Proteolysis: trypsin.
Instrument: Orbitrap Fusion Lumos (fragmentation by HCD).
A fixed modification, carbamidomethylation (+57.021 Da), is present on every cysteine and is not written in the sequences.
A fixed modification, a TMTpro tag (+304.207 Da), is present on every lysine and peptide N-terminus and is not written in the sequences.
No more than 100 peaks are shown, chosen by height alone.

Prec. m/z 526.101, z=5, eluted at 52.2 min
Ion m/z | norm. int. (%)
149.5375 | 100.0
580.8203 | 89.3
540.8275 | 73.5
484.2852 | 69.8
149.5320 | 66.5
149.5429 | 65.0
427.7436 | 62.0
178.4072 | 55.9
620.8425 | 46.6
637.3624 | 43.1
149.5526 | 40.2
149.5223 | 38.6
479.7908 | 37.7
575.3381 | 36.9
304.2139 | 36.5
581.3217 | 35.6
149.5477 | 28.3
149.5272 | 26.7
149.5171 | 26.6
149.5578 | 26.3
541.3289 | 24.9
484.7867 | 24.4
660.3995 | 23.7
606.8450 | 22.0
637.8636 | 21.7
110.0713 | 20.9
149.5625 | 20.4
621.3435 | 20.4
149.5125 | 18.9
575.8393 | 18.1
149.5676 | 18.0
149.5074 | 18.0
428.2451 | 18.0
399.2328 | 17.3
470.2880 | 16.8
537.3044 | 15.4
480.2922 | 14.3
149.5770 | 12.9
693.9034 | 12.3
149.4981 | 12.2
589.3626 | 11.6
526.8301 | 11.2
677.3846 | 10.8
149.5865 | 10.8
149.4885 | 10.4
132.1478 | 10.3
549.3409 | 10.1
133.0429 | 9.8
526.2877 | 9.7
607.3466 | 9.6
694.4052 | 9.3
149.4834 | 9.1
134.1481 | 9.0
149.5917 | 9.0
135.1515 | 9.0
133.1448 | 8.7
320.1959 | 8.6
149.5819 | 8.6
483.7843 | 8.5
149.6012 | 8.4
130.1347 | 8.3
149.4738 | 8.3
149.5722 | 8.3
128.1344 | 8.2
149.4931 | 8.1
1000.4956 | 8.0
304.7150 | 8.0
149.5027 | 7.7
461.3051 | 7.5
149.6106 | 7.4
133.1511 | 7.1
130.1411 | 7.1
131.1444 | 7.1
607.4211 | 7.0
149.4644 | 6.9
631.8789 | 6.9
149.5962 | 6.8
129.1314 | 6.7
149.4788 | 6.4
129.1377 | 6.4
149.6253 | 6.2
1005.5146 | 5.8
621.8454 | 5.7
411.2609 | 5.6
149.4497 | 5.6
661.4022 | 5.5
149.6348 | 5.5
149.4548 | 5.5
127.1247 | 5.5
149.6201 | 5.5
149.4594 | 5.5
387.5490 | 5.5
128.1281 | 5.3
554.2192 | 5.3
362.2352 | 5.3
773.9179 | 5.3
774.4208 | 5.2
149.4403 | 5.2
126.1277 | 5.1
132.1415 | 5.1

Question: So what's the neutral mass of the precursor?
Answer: A neutral mass of 2625.469 Da follows from (m/z − 1.00728) × 5.

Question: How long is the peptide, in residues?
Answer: 19 amino acid residues.

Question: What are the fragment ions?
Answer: 110.07 is immonium H; 126.13 is reporter ion; 127.12 is reporter ion; 128.13 is reporter ion; 128.13 is reporter ion; 129.13 is reporter ion; 129.14 is reporter ion; 130.13 is reporter ion; 130.14 is reporter ion; 131.14 is reporter ion; 132.14 is reporter ion; 132.15 is reporter ion; 133.04 is immonium C(cam); 133.14 is reporter ion; 133.15 is reporter ion; 134.15 is reporter ion; 135.15 is reporter ion; 304.21 is y2^2; 304.72 is y2^2 13C; 320.20 is y5^3; 362.24 is b1; 387.55 is y7^3; 399.23 is b6^2; 411.26 is y4^2; 427.74 is b7^2; 428.25 is b7^2 13C; 461.31 is b2; 479.79 is y5^2; 480.29 is y5^2 13C; 484.29 is b8^2; 484.79 is b8^2 13C; 537.30 is y6^2; 540.83 is b9^2; 541.33 is b9^2 13C; 580.82 is y7^2; 581.32 is y7^2 13C; 589.36 is b4; 607.42 is y2; 620.84 is b10^2; 621.34 is b10^2 13C; 621.85 is b10^2 13C2; 637.36 is y8^2; 637.86 is y8^2 13C; 660.40 is b5; 661.40 is b5 13C; 677.38 is b11^2; 693.90 is y9^2; 694.41 is y9^2 13C; 773.92 is y10^2; 774.42 is y10^2 13C

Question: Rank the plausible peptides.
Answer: GVAGAHGLLCLLSDHVDKR 99%

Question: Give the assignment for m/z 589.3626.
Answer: m/z 589.3626 is assigned as b4, that is, the first 4 residues (GVAG), charge 1+.

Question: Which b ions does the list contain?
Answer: b1, b2, b4, b5, b6, b7, b8, b9, b10 and b11.

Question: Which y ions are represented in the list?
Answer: y2, y4, y5, y6, y7, y8, y9 and y10.